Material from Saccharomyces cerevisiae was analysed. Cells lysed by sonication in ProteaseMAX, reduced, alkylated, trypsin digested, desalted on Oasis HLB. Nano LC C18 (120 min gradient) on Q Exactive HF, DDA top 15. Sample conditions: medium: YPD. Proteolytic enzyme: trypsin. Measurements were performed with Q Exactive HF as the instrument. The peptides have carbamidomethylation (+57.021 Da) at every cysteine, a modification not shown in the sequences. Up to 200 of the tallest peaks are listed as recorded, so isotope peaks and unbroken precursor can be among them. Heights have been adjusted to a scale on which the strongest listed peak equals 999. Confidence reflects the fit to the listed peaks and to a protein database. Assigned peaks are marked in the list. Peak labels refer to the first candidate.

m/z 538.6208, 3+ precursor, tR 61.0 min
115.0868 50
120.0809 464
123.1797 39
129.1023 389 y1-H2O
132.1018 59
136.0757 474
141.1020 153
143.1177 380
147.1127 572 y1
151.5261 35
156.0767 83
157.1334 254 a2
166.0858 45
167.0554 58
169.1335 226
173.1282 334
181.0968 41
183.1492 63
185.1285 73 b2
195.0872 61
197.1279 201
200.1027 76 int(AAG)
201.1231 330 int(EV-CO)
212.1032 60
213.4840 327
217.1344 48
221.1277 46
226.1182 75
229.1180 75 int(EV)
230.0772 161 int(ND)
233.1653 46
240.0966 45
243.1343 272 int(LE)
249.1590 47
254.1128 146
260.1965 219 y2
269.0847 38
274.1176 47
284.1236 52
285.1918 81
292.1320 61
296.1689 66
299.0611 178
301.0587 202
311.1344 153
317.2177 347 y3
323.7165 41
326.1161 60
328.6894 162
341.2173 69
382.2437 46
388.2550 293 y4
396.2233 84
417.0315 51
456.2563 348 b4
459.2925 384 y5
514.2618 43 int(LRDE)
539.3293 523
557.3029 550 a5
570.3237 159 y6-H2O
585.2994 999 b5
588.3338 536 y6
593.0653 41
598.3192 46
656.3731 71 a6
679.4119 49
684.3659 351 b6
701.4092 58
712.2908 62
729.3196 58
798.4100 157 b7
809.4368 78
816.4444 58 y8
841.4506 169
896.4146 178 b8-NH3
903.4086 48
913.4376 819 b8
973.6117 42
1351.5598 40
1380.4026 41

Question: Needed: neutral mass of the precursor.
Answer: Multiplying (m/z − 1.00728) by 3 gives a neutral mass of 1612.841 Da.

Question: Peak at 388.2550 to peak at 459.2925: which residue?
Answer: A gap of 71.0375 fits alanine (A), residue mass 71.0371.

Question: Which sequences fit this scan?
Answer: ALRDEVNDLEAAGIK
Est. probability: 0.99

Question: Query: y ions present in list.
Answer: y1, y2, y3, y4, y5, y6 and y8.

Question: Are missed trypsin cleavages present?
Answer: Missed after R3; count 1.